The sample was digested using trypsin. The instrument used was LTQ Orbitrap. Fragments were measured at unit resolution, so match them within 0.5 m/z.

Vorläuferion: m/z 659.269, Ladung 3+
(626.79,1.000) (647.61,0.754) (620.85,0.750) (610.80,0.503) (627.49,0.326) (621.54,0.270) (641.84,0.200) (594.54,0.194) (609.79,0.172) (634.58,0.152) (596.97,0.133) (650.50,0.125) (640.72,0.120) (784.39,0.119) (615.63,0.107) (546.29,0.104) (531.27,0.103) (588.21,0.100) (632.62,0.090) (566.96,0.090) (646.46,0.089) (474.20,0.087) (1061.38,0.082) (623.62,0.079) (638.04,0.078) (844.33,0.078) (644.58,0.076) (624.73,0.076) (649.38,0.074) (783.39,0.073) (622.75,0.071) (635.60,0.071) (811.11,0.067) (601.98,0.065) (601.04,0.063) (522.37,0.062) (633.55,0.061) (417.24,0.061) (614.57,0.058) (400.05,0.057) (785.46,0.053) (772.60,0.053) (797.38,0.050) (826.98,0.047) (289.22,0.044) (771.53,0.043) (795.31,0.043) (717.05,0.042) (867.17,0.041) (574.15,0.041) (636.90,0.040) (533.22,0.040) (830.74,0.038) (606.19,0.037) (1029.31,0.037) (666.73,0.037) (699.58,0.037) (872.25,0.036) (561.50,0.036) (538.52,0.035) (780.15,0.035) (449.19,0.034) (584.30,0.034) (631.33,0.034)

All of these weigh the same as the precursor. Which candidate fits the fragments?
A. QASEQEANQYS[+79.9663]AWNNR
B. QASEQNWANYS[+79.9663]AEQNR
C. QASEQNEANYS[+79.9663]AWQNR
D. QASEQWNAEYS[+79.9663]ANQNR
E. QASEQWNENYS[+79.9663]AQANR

B, peptide QASEQNWANYS[+79.9663]AEQNR.

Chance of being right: 98%
Fragment ions: 289.22 (y2), 417.24 (y3), 474.20 (y7++), 531.27 (y8++), 546.29 (y4), 566.96 (y9++), 596.97 (b10++), 610.80 (y10-H3PO4++), 626.79 (prec-H3PO4+++), 631.33 (b11-H3PO4++), 717.05 (y11++), 784.39 (y6), 785.46 (y6 isotope), 795.31 (b14-H3PO4++), 1029.31 (b9), 1061.38 (y8)